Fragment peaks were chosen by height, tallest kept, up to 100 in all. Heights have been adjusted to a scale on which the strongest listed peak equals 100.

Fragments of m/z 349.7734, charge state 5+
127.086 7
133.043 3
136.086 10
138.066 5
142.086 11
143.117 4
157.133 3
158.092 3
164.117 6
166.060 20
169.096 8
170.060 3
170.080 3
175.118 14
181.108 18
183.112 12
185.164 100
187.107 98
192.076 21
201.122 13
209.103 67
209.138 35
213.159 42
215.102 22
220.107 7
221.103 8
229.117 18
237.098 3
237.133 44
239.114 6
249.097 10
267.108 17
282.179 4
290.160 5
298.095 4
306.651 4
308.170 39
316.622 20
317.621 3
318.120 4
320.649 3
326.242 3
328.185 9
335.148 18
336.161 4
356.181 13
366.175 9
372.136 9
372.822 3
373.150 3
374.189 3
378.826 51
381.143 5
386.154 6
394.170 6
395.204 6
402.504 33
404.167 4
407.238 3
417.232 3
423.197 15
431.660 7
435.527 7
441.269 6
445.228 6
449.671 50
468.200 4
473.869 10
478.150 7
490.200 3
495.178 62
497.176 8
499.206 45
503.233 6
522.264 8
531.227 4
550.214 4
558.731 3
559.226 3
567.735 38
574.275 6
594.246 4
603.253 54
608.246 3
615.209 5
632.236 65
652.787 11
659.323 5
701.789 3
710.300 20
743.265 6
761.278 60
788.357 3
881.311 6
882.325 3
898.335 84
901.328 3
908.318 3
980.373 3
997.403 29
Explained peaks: y1 175.118, y2 335.148, y3 495.178, y4 632.236, y4++ 316.622, y5 761.278, y5++ 381.143, y6 898.335, y6++ 449.671, y7 997.403, y7++ 499.206, y8++ 567.735, y8+++ 378.826, y9++ 603.253, y9+++ 402.504, y10++ 652.787, y10+++ 435.527, y11++ 710.300, y11+++ 473.869, b2 213.159, b3 326.242, b4 441.269, y1-NH3 158.092, y2-NH3 318.120, y3-NH3 478.150, y4-NH3 615.209, y5-H2O 743.265, y5-H2O++ 372.136, y6-NH3 881.311, y7-NH3 980.373, y7-H2O++ 490.200, y8-H2O++ 558.731, y8-NH3++ 559.226, y9-H2O++ 594.246, y11-NH3++ 701.789, a2 185.164, internal-AH-CO 181.108, internal-DV-CO 187.107, internal-LD-CO 201.122, internal-AH 209.103, internal-HV-CO 209.138, internal-DV 215.102, internal-LD 229.117, internal-HV 237.133, internal-HE-CO 239.114, internal-HE-H2O 249.097, internal-HE 267.108, internal-HC[Carbamidomethyl] 298.095, internal-VAH 308.170, internal-VLD 328.185, internal-VHE 366.175, internal-HVH 374.189, internal-HEH-H2O 386.154, internal-HEH 404.167, internal-VAHV 407.238, internal-DVAH 423.197, internal-AHVH 445.228, internal-HVHE 503.233, imm(C(cam)) 133.043
Sequences that fit:
  LVLDVAHVHEHC[Carbamidomethyl]C[Carbamidomethyl]R: 99%
PTMs: carbamidomethylation on C12 and carbamidomethylation on C13 | Monoisotopic mass: 1743.8297 Da | Share of listed intensity explained: 84% | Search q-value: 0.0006 | Protein's organism: Homo sapiens | Residues the ladder does not order: L1-V2

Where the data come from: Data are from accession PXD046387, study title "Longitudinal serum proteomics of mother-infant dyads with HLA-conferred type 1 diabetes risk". The sample is from Homo sapiens. The sample: material: cord blood serum; clinical group: HLA-conferred type 1 diabetes risk; time: birth. The peptides come from proteins digested with trypsin. Acquisition: HCD on Q Exactive HF.